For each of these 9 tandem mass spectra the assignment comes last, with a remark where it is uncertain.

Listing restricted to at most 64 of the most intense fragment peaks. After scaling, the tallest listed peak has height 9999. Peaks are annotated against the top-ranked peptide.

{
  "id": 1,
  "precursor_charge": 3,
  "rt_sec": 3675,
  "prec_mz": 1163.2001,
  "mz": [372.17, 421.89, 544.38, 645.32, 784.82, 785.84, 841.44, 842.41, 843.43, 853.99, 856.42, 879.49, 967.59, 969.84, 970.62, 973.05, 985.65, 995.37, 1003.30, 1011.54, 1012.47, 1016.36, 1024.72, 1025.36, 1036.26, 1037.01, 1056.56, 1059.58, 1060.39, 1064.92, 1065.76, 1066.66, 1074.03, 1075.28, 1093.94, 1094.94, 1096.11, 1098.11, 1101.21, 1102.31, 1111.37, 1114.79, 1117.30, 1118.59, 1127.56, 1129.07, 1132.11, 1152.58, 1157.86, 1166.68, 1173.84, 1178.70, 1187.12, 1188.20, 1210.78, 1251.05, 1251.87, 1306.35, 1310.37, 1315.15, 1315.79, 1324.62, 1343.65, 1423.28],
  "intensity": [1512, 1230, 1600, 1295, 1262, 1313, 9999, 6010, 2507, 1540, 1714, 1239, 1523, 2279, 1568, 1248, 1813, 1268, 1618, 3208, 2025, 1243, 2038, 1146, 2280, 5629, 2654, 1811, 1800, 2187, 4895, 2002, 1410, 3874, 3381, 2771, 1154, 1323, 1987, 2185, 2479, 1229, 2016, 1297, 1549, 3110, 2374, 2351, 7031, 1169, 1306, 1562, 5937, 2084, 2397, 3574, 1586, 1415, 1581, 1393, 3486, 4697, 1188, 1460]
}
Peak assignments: 544.38 [y5], 841.44 [y8 +PAE], 1011.54 [y10 +GL], 985.65 [y19^2], 1036.26 [y20^2 +T], 1093.94 [y21^2 +D], 1251.05 [y23^2 +QW], 645.32 [b6], 1024.72 [b18^2], 1074.03 [b19^2 +V], 842.41 [y8 iso1], 1012.47 [y10 iso1]
Best match: VSEEAESQQQWDTSKGEQVSQN(+0.98)GLPAEQGSPR
How sure: medium, 75%
Not ruled out: VSEEAESQQQWDTSKGEQVSQ(+0.98)NGLPAEQGSPR (very low, 5%)

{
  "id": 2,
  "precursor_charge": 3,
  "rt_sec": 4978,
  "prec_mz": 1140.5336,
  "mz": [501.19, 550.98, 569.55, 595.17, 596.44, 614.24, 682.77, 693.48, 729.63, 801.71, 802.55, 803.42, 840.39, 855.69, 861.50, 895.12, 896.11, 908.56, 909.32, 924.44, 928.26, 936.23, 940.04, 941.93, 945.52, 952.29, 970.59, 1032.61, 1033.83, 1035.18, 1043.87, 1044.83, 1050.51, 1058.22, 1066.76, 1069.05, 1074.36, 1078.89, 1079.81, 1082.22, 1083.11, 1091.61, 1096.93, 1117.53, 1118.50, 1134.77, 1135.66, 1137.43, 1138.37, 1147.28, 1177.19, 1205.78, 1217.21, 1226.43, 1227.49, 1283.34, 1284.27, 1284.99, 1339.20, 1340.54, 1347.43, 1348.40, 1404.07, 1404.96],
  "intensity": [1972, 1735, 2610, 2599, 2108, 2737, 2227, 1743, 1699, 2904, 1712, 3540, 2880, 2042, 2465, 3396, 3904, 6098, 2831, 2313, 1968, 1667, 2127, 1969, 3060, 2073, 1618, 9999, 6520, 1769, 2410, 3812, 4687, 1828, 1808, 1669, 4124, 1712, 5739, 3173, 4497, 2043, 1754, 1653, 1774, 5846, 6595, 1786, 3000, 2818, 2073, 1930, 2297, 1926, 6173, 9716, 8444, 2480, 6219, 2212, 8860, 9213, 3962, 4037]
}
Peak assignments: 924.44 [y17^2], 1032.61 [y19^2 +SE], 1082.22 [y20^2 +V], 1226.43 [y22^2 +C(+57.02)Q], 1283.34 [y23^2 +N], 1347.43 [y24^2 +Q], 1404.07 [y25^2 +L], 936.23 [y25^3], 1050.51 [y28^3 +NDL], 501.19 [b5], 614.24 [b6 +L], 1043.87 [b19^2], 1217.21 [y22-H2O^2], 1035.18 [b19-H2O^2], 1134.77 [prec-H2O^3]
Best match: ALSNDLLQNC(+57.02)QVSEEDGRGEPAMESSQIVSR
How sure: medium, 75%

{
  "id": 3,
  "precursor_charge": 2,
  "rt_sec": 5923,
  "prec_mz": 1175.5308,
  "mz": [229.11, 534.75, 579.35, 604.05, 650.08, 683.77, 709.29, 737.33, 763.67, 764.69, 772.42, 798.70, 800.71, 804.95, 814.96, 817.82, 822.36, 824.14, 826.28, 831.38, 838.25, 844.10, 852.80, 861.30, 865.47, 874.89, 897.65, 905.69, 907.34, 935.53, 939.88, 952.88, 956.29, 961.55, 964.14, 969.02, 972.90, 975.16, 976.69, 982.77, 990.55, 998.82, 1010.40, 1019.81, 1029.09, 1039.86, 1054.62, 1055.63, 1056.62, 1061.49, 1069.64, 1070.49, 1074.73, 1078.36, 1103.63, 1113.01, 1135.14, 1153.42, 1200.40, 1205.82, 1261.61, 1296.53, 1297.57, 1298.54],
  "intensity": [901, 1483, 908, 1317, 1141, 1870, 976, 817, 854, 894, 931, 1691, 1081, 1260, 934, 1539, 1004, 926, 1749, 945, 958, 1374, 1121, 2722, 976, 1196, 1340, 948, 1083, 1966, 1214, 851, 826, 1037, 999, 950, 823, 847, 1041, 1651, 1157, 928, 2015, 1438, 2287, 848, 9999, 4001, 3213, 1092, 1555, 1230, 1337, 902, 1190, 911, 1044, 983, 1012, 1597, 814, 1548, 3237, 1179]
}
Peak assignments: 229.11 [y2 +PL], 1054.62 [y10], 822.36 [b7], 1296.53 [b11], 1055.63 [y10 iso1]
Best match: AFDEDEDDPYVPM(+15.99)RPGVATPL
How sure: very low, 20%
Not ruled out: AFDEDEDDPYVPMRP(+15.99)GVATPL (very low, 5%)

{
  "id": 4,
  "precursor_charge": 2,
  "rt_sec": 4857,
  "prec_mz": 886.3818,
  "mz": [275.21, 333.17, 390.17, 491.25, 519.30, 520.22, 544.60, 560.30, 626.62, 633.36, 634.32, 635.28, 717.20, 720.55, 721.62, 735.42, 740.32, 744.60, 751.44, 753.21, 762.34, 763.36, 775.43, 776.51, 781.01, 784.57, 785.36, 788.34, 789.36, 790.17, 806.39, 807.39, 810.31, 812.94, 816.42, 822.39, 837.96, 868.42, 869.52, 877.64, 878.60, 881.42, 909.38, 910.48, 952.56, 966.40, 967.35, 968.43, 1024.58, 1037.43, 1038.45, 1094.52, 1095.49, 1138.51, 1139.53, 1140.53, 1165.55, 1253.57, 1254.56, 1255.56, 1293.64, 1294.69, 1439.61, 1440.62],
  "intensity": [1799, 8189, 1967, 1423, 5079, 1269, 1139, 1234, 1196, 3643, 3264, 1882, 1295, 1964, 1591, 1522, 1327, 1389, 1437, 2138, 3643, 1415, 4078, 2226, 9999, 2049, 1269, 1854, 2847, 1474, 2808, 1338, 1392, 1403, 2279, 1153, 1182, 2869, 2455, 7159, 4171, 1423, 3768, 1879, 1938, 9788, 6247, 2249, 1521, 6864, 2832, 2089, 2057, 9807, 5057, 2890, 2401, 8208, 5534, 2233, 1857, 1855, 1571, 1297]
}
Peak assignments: 275.21 [y2 +QK], 390.17 [y3 +D], 633.36 [y5 +NE], 762.34 [y6 +E], 909.38 [y7 +F], 966.40 [y8 +G], 1037.43 [y9 +A], 1138.51 [y10 +T], 1253.57 [y11 +D], 1439.61 [y12 +W], 720.55 [y12^2], 784.57 [y13^2 +Q], 812.94 [y14^2 +G], 333.17 [b3 +FGQ], 735.42 [b6 +WDT], 806.39 [b7 +A], 788.34 [b7-H2O], 789.36 [b7-NH3], 491.25 [a4], 519.30 [y4 or b4], 877.64 [prec-H2O^2], 763.36 [y6 iso1], 790.17 [b7-NH3 iso1], 807.39 [b7 iso1], 910.48 [y7 iso1], 967.35 [y8 iso1], 1038.45 [y9 iso1], 1254.56 [y11 iso1], 1440.62 [y12 iso1]
Best match: FGQWDTAGFENEDQK
How sure: high, 99%
Error: +0.3 ppm; Bonds covered: 12 of 14; Source protein: Lysine-rich nucleolar protein 1 (KNOP1, Q1ED39); Protein's organism: Homo sapiens

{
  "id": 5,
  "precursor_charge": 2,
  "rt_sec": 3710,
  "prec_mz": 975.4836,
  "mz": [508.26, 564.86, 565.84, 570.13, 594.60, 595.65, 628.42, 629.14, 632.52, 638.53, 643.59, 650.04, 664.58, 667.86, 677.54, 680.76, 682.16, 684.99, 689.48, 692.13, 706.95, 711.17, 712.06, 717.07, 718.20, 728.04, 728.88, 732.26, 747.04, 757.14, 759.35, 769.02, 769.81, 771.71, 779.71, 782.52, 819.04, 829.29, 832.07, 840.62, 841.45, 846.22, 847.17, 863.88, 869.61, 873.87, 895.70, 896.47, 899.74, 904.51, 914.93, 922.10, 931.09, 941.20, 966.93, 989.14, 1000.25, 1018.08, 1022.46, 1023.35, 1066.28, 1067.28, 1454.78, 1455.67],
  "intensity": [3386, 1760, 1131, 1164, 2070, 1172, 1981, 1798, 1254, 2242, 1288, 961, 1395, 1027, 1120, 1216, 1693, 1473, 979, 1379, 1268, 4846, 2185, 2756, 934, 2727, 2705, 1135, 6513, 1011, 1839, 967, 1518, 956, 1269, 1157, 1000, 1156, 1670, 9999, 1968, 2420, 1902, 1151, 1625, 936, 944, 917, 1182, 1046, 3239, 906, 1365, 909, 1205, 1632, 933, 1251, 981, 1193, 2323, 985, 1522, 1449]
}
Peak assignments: 1454.78 [y13], 728.04 [y13^2], 840.62 [y15^2 +PQ], 904.51 [y16^2 +Q], 1455.67 [y13 iso1]
Best match: AAQPQPSVAETYYQTAPK
How sure: very low, 25%

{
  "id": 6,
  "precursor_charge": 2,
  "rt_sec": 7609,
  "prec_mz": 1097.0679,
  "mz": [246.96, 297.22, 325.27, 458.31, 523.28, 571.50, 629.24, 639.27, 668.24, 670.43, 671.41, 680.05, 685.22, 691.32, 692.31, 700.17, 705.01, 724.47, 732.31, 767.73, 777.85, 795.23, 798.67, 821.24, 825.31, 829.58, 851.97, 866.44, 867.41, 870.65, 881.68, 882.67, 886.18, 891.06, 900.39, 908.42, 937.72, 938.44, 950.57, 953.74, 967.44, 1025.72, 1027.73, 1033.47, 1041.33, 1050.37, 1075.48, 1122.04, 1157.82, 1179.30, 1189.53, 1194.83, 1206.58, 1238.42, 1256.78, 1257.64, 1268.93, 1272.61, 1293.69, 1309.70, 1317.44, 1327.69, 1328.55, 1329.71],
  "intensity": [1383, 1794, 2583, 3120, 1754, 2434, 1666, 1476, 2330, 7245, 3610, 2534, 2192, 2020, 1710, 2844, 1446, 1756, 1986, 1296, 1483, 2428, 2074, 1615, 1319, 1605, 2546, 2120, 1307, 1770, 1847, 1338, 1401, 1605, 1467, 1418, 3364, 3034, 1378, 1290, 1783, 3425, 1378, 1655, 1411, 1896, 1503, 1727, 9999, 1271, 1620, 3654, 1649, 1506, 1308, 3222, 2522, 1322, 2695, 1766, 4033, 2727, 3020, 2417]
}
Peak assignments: 246.96 [y2 +VE], 866.44 [y8], 937.72 [y9 +A], 571.50 [b6], 1157.82 [b11], 1256.78 [b12 +V], 1327.69 [b13 +A], 1309.70 [b13-H2O], 670.43 [y6 or b7], 867.41 [y8 iso1]
Best match: LSDALAVEDDQVAPVPLNVVE
How sure: low, 45%

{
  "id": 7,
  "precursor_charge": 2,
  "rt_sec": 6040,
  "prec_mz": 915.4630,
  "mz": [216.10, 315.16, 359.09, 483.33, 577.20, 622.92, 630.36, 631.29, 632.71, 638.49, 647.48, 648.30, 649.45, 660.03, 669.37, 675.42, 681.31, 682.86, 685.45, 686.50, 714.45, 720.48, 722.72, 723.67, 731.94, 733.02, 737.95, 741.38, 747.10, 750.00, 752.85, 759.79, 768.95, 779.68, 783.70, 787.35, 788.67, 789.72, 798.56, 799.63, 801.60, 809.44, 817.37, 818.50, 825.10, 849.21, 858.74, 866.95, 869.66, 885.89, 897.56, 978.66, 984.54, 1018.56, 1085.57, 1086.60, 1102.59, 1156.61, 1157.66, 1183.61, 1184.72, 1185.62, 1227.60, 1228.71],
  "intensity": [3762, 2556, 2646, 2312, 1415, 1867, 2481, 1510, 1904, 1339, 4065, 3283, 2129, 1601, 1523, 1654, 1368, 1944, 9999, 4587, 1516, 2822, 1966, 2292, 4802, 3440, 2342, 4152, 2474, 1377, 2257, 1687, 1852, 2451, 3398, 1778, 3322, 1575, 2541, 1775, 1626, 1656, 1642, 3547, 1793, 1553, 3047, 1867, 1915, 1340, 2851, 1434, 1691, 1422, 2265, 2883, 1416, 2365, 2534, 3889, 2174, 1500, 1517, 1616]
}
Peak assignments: 1086.60 [y11], 1183.61 [y12 +P], 216.10 [b2 +TN], 315.16 [b3 +V], 630.36 [b6-NH3], 1184.72 [y12 iso1]
Best match: TNVANFPGHSGPITSIAF
How sure: low, 50%

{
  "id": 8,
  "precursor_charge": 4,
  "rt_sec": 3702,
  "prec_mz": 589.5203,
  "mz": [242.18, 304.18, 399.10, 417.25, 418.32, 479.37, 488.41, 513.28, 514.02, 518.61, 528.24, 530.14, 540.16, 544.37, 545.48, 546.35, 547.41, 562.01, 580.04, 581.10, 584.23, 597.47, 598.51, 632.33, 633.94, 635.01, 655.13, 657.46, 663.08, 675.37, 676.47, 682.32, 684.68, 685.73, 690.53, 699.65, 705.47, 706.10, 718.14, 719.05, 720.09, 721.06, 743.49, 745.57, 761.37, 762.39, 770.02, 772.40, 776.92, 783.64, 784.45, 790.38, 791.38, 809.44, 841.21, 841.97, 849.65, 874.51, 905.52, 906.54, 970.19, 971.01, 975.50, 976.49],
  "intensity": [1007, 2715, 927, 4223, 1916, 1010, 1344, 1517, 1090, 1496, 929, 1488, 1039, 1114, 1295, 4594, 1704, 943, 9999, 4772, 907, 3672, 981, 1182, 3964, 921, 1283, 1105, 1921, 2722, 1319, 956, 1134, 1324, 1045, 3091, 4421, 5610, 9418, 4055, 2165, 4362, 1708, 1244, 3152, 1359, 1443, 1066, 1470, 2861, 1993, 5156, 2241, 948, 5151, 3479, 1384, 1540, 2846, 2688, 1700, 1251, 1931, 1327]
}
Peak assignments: 304.18 [y2 +ER], 417.25 [y3 +L], 546.35 [y4 +E], 675.37 [y5 +E], 790.38 [y6 +D], 545.48 [y9^2 +PAM], 705.47 [y18^3], 242.18 [b3 +GAL], 633.94 [b12^2], 682.32 [b13^2 +P], 718.14 [b14^2 +A], 783.64 [b15^2 +M], 841.21 [b16^2 +D], 905.52 [b17^2 +E], 970.19 [b18^2 +E], 772.40 [y6-H2O], 547.41 [y4 iso1], 676.47 [y5 iso1], 791.38 [y6 iso1]
Best match: GALPDKGDLM(+15.99)HDPAMDEELER
How sure: fairly high, 95%
Error: +0.1 ppm; Bonds covered: 9 of 20; Source protein: Centriolar satellite-associated tubulin polyglutamylase complex regulator 1 (CSTPP1, Q9H6J7); Protein's organism: Homo sapiens

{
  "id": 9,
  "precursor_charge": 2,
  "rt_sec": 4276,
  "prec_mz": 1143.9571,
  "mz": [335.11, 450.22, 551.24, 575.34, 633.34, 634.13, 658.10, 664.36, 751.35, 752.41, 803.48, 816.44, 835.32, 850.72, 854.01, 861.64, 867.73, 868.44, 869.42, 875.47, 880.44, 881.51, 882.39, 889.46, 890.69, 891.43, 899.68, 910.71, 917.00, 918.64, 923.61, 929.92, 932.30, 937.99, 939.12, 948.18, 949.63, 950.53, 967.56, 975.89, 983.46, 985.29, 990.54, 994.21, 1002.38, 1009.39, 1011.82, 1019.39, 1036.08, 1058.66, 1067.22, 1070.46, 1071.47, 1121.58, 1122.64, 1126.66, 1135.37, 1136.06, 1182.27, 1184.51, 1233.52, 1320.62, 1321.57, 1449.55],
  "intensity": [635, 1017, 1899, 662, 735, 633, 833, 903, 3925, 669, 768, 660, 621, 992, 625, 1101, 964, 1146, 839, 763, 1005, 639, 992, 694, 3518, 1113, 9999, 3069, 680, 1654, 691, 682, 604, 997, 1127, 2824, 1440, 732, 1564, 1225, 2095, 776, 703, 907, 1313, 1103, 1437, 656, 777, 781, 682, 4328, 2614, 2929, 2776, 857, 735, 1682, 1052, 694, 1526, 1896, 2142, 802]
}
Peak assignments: 335.11 [y2 +C(+57.02)R], 450.22 [y3 +D], 551.24 [y4 +T], 664.36 [y5 +I], 751.35 [y6 +S], 882.39 [y7 +M], 983.46 [y8 +T], 1070.46 [y9 +S], 1233.52 [y10 +Y], 1320.62 [y11 +S], 1449.55 [y12 +Q(+0.98)], 1058.66 [y17^2], 658.10 [b6-NH3], 752.41 [y6 iso1], 1071.47 [y9 iso1]
Best match: NGQTNC(+57.02)YQ(+0.98)SYSTMSITDC(+57.02)R
How sure: low, 55%
Not ruled out: N(+0.98)GQTNC(+57.02)YQSYSTMSITDC(+57.02)R (very low, 30%); NGQTN(+0.98)C(+57.02)YQSYSTMSITDC(+57.02)R (very low, 10%)
Source protein: Ribonuclease pancreatic (RNASE1, P61823); Protein's organism: Bos taurus

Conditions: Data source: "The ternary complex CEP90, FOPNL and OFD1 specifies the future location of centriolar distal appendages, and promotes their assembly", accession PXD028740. The analysed material came from Homo sapiens. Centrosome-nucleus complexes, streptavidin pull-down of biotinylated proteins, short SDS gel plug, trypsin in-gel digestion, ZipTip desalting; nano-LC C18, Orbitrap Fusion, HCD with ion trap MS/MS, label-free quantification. The sample: strain: HEK293 Flp-In T-REx; material: centrosome-nucleus complexes; extract: streptavidin pull-down (BioID). Digestion protease: trypsin. Fragmentation was carried out by CID, with Orbitrap Fusion as the instrument. Expect fragment mass errors of up to 0.5 m/z.